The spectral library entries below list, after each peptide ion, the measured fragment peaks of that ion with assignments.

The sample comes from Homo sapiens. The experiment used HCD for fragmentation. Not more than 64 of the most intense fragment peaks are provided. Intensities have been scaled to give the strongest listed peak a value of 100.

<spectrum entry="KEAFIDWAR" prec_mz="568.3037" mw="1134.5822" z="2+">
<productMz>110.07 116.07 117.25 120.08 122.50 123.20 129.10 129.11 130.07 147.11 155.12 159.09 159.88 174.76 175.12 197.13 201.09 207.11 211.79 213.12 215.28 219.12 222.13 229.13 231.15 240.14 241.12 257.14 258.15 274.12 278.55 285.14 290.15 311.17 312.16 329.18 415.21 432.24 495.72 518.30 547.26 559.79 560.29 561.35 589.35 622.30 631.61 660.35 738.33 807.42 852.37 878.46 989.50 1007.50 1017.49</productMz>
<int>4 2 2 13 2 1 74 3 2 3 3 6 2 2 19 3 3 5 2 5 2 3 3 3 3 24 6 4 6 2 3 5 4 5 5 4 3 52 4 3 28 14 6 4 4 4 4 24 5 38 6 100 5 82 4</int>
<annotation>"" "" "" "Imm-F" "" "" "" "" "" "" "" "Imm-W" "" "" "y1" "" "internal-EA" "" "" "" "" "internal-AF" "" "y2-NH3" "" "b2-H2O" "b2-NH3" "" "b2" "" "" "" "" "b3-H2O" "b3-NH3" "b3" "y3-NH3" "y3" "" "" "y4" "prec-NH3(2+)" "" "" "" "" "" "y5" "" "y6" "" "y7" "y8-H2O" "y8" ""</annotation>
</spectrum>
Certainty: 0.99

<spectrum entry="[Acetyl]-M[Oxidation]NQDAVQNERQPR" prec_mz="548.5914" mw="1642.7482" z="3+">
<productMz>110.07 132.08 143.08 148.04 162.06 175.12 190.05 226.08 240.10 243.11 255.15 272.17 278.67 279.09 304.10 324.08 358.14 400.22 400.71 410.72 416.15 429.17 441.56 455.73 464.24 468.55 473.90 501.91 507.58 513.78 515.59 515.91 521.25 521.58 527.26 536.92 537.25 539.31 542.59 542.92 554.29 556.33 598.30 606.81 611.80 661.84 662.33 670.84 675.83 683.39 688.84 710.34 710.84 718.85 719.35 724.84 727.86 733.35 733.84 782.39 820.45 910.45 1009.52 1195.59</productMz>
<int>3 3 2 3 5 2 41 3 2 6 1 4 2 2 2 1 2 3 1 2 2 2 1 2 10 1 5 1 2 9 2 5 1 12 15 2 2 1 2 3 1 2 2 43 1 2 9 17 4 14 2 6 13 1 26 1 100 2 2 4 3 4 1 1</int>
<annotation>"" "" "" "" "a1" "y1" "b1" "" "b2-CH4SO" "internal-NQ" "y2-NH3" "y2" "y4(2+)" "" "b2" "" "internal-NQD" "" "" "" "" "internal-NQDA" "" "y7-NH3(2+)" "y7(2+)" "" "" "" "" "y8(2+)" "" "" "" "" "prec-CH4SO(3+)" "" "" "y4-NH3" "prec-H2O(3+)" "prec-NH3(3+)" "" "y4" "y10-NH3(2+)" "y10(2+)" "" "y11-H2O(2+)" "y11-NH3(2+)" "y11(2+)" "" "" "" "" "" "y12-H2O(2+)" "y12-NH3(2+)" "" "y12(2+)" "" "" "y6-NH3" "" "y7-NH3" "y8-NH3" "y10-NH3"</annotation>
</spectrum>
Certainty: 0.99